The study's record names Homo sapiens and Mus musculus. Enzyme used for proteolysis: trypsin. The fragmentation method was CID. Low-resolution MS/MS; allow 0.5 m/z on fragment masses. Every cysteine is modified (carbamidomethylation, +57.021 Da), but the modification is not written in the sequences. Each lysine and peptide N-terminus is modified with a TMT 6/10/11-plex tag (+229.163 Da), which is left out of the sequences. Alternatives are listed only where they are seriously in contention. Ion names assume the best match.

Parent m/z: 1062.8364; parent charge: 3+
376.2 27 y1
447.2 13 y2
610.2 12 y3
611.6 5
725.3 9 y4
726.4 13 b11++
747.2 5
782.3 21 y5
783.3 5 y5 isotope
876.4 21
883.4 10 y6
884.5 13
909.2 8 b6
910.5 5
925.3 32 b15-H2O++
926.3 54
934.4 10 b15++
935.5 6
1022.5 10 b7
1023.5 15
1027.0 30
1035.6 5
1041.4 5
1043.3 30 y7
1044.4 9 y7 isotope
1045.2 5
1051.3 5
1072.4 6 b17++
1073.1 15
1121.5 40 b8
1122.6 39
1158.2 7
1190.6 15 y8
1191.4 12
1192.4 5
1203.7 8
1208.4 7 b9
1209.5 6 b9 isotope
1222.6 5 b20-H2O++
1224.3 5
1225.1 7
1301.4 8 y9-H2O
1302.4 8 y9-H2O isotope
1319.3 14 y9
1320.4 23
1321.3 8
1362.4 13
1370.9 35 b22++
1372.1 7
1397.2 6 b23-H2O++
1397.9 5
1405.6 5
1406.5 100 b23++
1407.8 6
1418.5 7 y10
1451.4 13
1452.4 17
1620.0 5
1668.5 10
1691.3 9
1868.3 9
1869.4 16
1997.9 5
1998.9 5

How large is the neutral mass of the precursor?
Take the m/z, subtract 1.00728, multiply what remains by 3, and you get 3185.487 Da.

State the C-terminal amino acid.
Lysine, written K.

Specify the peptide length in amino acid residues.
24 residues.

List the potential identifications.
{"QSDGEYLVSGWSETVEFCTGDYAK": 0.99}

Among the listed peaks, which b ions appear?
b6, b7, b8, b9, b11, b15, b17, b22 and b23.

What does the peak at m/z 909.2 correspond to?
The identity of the m/z 909.2 peak is b6: the first 6 residues (QSDGEY), charge 1+.

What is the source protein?
Phytanoyl-CoA hydroxylase-interacting protein (PHYHIP, Q92561, Homo sapiens), residues 94 to 117; it is shared, with other genes numbering 1.